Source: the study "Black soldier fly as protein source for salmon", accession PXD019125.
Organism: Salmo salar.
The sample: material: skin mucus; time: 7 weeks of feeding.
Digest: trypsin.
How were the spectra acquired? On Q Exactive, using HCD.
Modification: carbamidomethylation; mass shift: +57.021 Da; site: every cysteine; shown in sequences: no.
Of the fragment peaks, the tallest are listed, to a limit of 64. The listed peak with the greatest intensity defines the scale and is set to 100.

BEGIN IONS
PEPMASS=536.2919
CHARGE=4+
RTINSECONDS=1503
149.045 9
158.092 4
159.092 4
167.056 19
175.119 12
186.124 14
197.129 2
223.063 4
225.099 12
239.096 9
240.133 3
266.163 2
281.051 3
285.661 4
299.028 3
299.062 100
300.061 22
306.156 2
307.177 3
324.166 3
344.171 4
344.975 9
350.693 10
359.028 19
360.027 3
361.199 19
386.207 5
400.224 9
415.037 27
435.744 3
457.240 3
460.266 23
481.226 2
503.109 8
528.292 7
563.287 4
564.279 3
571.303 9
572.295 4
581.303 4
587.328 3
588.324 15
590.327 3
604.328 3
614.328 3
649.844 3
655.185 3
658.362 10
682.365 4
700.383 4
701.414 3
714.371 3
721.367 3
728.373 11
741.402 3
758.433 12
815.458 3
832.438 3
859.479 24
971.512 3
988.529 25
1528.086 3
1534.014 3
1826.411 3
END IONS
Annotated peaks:
m/z 175.119: y1
m/z 361.199: y2
m/z 460.266: y3
m/z 588.324: y4
m/z 701.414: y5
m/z 758.433: y6
m/z 859.479: y7
m/z 988.529: y8
m/z 587.328: y10++
m/z 658.362: y12++
m/z 324.166: b3
m/z 581.303: b5
m/z 728.373: b6
m/z 721.367: b14++
m/z 158.092: y1-NH3
m/z 344.171: y2-NH3
m/z 571.303: y4-NH3
m/z 741.402: y6-NH3
m/z 614.328: y11-NH3++
m/z 649.844: y12-NH3++
m/z 306.156: b3-H2O
m/z 563.287: b5-H2O
m/z 564.279: b5-NH3
m/z 700.383: a6
m/z 159.092: Imm-W
Proposed peptides:
#1 VSHKEFVAAGKETGLQVWR - 99%
Chemical formula: C97H152N28O27 | Error: +0.2 ppm | Intensity explained: 37% | Backbone bonds with an ion: 13 of 18 | Source protein: Macrophage-capping protein (LOC106568976, A0A1S3LWQ4) | Residues: 2-20 | Species: Salmo salar | Measured neutral mass: 2141.138 Da | Stretches of unproven order: V1-H3, K4-E5, G10-K11